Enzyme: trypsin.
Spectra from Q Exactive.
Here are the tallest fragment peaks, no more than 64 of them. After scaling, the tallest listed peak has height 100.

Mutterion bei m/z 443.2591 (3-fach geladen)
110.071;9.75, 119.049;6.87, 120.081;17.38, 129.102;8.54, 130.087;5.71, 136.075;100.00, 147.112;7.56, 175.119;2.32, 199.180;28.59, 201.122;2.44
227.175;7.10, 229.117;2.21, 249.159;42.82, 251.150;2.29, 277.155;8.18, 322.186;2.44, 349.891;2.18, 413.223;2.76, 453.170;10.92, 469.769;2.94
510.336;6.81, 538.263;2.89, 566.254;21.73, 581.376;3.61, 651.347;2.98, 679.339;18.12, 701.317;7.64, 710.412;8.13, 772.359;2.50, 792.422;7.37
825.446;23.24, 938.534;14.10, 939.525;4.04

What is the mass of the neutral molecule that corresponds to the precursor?
1326.755 Da, calculated as (m/z − 1.00728) × 3.

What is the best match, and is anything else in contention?
YLILDEAHLIK
Posterior probability: 0.99
Alternative assignments: none

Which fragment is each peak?
110.07: imm H | 129.10: y1-18 | 130.09: y1-17 | 136.08: imm Y | 147.11: y1 | 199.18: int LI-28 | 201.12: int LD-28 | 227.18: int LI | 229.12: int LD | 249.16: a2 | 251.15: int HL | 277.16: b2 | 322.19: int AHL | 413.22: y7^2 | 453.17: int DEAH | 469.77: y8^2 | 510.34: y4 | 581.38: y5 | 710.41: y6 | 825.45: y7 | 938.53: y8